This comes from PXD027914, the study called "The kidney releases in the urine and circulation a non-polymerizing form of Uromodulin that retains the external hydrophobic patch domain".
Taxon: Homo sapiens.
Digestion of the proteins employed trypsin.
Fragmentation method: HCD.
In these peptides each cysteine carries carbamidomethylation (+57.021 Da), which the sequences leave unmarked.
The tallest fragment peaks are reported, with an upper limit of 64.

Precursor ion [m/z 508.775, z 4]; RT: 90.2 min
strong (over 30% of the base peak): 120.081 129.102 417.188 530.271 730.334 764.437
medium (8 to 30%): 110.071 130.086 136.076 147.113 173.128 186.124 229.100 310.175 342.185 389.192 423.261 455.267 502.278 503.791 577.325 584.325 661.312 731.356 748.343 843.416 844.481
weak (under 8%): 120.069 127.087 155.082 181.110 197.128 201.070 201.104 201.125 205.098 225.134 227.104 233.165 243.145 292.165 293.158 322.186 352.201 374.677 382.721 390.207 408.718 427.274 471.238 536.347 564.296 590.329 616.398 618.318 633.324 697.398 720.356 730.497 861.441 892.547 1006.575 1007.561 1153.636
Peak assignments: {"y1 +K": 147.113, "y2 +Y": 310.175, "y3 +I": 423.261, "y4 +I": 536.347, "y6 +PM": 764.437, "y6++": 382.721, "y9 +GGK": 1006.575, "y9++": 503.791, "y10 +F": 1153.636, "y10++": 577.325, "b2 +EP": 227.104, "y1-H2O": 129.102, "y1-NH3": 130.086, "y2-H2O": 292.165, "b4-H2O": 417.188, "b5-H2O": 530.271, "b6-H2O": 661.312, "b7-H2O": 748.343, "b7-H2O++": 374.677, "SL-CO internal": 173.128, "GK internal": 186.124, "PM-CO internal": 201.104, "SL internal": 201.125, "FG internal": 205.098, "PM internal": 229.100, "GGK internal": 243.145, "AHL internal": 322.186, "PMI internal": 342.185, "PMII internal": 455.267, "immonium H": 110.071, "immonium F": 120.081, "immonium Y": 136.076}
Putative peptide: EPAHLMSLFGGKPMIIYK (prob. 0.99)
Elemental formula: C95H150N22O23S2; Monoisotopic mass: 2031.0686 Da; Backbone bonds with an ion: 8 of 17; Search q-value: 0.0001; From protein: Gelsolin (GSN, P06396); Location: 531-548; Taxon: Homo sapiens; Measured neutral mass: 2031.071 Da